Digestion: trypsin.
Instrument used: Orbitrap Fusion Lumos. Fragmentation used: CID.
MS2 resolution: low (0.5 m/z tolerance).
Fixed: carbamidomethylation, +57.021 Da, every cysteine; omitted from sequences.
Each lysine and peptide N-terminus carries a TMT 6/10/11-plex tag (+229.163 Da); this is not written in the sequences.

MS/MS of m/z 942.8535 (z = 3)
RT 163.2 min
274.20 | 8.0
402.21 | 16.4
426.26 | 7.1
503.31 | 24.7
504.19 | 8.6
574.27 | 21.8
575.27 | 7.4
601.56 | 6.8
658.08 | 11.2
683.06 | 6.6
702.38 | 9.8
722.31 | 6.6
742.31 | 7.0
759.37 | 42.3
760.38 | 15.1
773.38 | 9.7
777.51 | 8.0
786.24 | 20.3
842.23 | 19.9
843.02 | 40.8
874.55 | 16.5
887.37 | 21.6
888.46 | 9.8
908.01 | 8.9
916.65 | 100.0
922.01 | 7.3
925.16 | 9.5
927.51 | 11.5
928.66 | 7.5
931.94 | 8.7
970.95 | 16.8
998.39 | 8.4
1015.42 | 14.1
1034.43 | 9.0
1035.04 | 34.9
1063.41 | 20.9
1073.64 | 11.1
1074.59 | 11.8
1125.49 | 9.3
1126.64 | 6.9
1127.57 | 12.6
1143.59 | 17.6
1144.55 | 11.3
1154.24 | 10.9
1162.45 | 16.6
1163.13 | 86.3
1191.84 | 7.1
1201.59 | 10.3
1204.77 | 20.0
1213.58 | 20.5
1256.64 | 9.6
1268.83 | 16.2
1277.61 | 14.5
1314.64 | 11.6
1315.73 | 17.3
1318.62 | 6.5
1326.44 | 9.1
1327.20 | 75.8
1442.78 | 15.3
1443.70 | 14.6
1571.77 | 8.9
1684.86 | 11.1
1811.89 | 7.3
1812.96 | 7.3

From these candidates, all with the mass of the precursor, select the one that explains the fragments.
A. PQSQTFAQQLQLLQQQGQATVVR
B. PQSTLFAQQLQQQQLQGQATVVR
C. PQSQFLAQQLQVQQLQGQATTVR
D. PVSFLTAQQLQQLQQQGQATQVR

Answer: D (PVSFLTAQQLQQLQQQGQATQVR). How many b and y ions match? 2 for A, 3 for B, 2 for C and 18 for D.

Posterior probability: 99%
Fragment annotation:
ion	m/z
b(19)++	1163.13
b(22)++	1327.20
y(7)	759.37
b(16)++	1035.04
y(4)	503.31
y(5)	574.27
y(8)	887.37
b(17)++	1063.41
b(20)++	1213.58
b(12)++	786.24
y(10)	1143.59
b(15)++	970.95
b(6)	874.55
y(3)	402.21
b(11)	1442.78
y(7) M+1	760.38
b(11) M+1	1443.70
b(21)++	1277.61
y(9)	1015.42
b(18)++	1127.57
b(10)	1314.64
b(7)-H2O	927.51
y(10) M+1	1144.55
b(10)++	658.08
b(8)	1073.64
b(9) or y(21)++	1201.59
y(6)	702.38
y(8) M+1	888.46
b(5)	773.38
y(11)	1256.64
y(10)-H2O	1125.49
y(4) M+1	504.19
y(9)-NH3	998.39
y(2)	274.20
b(7)-H2O M+1	928.66
y(5) M+1	575.27
b(14) M+1	1812.96
b(14)	1811.89
b(2)	426.26
y(7)-NH3	742.31
y(10)-H2O M+1	1126.64
b(9)++	601.56
b(11)++	722.31